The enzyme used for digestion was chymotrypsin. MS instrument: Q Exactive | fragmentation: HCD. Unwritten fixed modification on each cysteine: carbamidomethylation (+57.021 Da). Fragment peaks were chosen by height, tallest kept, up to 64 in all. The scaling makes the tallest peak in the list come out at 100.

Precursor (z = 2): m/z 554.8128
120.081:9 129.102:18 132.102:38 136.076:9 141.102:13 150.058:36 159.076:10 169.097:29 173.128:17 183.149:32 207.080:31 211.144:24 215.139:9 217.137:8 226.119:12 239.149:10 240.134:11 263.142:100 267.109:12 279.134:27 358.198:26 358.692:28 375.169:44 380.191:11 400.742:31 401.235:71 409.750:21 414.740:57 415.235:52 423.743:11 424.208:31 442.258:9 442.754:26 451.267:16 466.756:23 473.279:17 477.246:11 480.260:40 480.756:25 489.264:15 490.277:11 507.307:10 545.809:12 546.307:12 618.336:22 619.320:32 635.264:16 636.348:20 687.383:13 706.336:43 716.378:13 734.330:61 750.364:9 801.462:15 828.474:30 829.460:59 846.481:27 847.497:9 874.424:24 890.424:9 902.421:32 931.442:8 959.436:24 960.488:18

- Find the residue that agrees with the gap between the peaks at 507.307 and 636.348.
  Gap 129.041: glutamate (E), residue mass 129.043.

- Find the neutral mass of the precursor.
  In daltons, 1107.611, from (m/z − 1.00728) × 2.

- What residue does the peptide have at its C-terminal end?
  Leucine or isoleucine, L/I.

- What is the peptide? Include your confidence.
  QKIHEPIML
How sure: 99%
Other contenders: none

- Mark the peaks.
  263.142 → y2
829.460 → b7-NH3
414.740 → b7-H2O++
415.235 → b7-NH3++
480.260 → b8-H2O++
132.102 → y1
619.320 → b5-NH3
183.149 → internal PI-CO
828.474 → b7-H2O
358.692 → b6-NH3++
846.481 → b7
358.198 → b6-H2O++
480.756 → b8-NH3++
211.144 → internal PI
618.336 → b5-H2O
636.348 → b5
960.488 → b8-NH3
473.279 → y4
489.264 → b8++
716.378 → b6-NH3
546.307 → precursor-NH3++
267.109 → internal HE
545.809 → precursor-H2O++
423.743 → b7++
380.191 → internal IHE
240.134 → b2-NH3
490.277 → b4-NH3
477.246 → internal IHEP
507.307 → b4
239.149 → b2-H2O

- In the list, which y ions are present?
  y1, y2 and y4.